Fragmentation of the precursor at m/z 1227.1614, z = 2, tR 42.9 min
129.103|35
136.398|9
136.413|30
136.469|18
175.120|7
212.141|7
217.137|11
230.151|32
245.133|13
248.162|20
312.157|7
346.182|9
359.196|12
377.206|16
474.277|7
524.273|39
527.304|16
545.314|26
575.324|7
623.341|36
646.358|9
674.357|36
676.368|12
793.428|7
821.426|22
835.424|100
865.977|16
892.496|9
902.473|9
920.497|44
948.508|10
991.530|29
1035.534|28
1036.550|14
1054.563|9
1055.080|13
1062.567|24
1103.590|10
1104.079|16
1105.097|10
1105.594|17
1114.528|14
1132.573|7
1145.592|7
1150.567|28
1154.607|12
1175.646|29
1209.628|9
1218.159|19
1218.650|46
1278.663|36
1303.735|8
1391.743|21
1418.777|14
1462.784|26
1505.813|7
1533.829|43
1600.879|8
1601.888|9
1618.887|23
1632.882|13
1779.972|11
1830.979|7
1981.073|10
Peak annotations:
m/z 248.162: y2 +TK
m/z 377.206: y3 +E
m/z 524.273: y4 +F
m/z 623.341: y5 +V
m/z 835.424: y7 +PD
m/z 948.508: y8 +L
m/z 1035.534: y9 +S
m/z 1150.567: y10 +D
m/z 1278.663: y11 +K
m/z 1391.743: y12 +L
m/z 1462.784: y13 +A
m/z 1533.829: y14 +A
m/z 1632.882: y15 +V
m/z 1779.972: y16 +F
m/z 1054.563: y19++ +KAE
m/z 1105.097: y20++ +T
m/z 245.133: b2 +ML
m/z 346.182: b3 +T
m/z 474.277: b4 +K
m/z 545.314: b5 +A
m/z 674.357: b6 +E
m/z 821.426: b7 +F
m/z 920.497: b8 +V
m/z 991.530: b9 +A
m/z 1062.567: b10 +A
m/z 1175.646: b11 +L
m/z 1303.735: b12 +K
m/z 1418.777: b13 +D
m/z 1505.813: b14 +S
m/z 1618.887: b15 +L
m/z 1830.979: b17 +PD
m/z 1103.590: b20++ +VFE
m/z 129.103: y1-H2O
m/z 230.151: y2-H2O
m/z 359.196: y3-H2O
m/z 1132.573: y10-H2O
m/z 527.304: b5-H2O
m/z 902.473: b8-H2O
m/z 1600.879: b15-H2O
m/z 1601.888: b15-NH3
m/z 1145.592: b21-NH3++
m/z 217.137: a2
m/z 646.358: a6
m/z 793.428: a7
m/z 892.496: a8
m/z 1218.159: prec-H2O++
m/z 1218.650: prec-NH3++
m/z 312.157: int(PDV)
m/z 1105.594: y20++ M+1
Plausible peptides:
1) MLTKAEFVAALKDSLPDVFETK (99%)
Modifications: none
Elemental formula: C112H181N25O34S
Monoisotopic mass: 2452.2923 Da
Intensity explained: 84%
Cleavages seen: 18 of 21
Species: Nitratidesulfovibrio vulgaris
Neutral mass: 2452.308 Da
Residues whose order the peaks leave open: M1-L2, P16-D17, T21-K22

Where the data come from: The study's record names Nitratidesulfovibrio vulgaris str. Hildenborough and Methanococcus maripaludis S2. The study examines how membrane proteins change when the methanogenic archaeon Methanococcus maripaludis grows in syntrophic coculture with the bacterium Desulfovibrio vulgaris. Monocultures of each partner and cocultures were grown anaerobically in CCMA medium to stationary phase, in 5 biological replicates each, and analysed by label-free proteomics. Recorded for this sample: material: whole cells; medium: CCMA medium, anaerobic, 37 °C; time: stationary phase. Digestion was done with trypsin. For these measurements the instrument was Orbitrap Exploris 480 and fragmentation was done by HCD.